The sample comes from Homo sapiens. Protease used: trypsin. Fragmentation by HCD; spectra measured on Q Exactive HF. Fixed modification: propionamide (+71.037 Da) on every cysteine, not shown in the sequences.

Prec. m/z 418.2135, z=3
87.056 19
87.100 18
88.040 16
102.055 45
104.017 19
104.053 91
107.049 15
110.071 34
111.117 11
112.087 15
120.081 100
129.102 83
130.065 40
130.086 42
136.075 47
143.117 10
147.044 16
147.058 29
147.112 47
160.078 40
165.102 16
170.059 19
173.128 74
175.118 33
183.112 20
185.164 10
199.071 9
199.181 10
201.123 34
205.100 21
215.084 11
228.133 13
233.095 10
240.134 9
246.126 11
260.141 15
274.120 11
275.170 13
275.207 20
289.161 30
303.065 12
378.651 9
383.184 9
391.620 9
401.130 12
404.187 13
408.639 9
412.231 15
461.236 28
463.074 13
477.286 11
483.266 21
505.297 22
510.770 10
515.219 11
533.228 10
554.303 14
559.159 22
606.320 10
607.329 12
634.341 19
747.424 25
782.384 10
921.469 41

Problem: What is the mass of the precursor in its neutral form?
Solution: 1251.619 Da, which is the difference m/z − 1.00728 multiplied by 3.

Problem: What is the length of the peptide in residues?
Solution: Number of residues: 10.

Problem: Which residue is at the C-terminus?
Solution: The residue is lysine (K).

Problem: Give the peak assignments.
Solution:
ion	m/z
immonium E	102.055
immonium M	104.053
y1-H2O	129.102
y1-NH3	130.086
y1	147.112
a2	205.100
b2-H2O	215.084
b2	233.095
y2	275.207
y7^2+	461.236
y4	505.297
y8^2+	510.770
y5	634.341
y6	747.424
y7	921.469

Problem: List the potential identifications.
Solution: MTVCLETEKK (0.99)
Likely co-fragmented peptide: EDLLNNAAHAGK/3 at m/z 418.21, with y3 275.170, y4 412.231, y5 483.266, y6 554.303, y8 782.384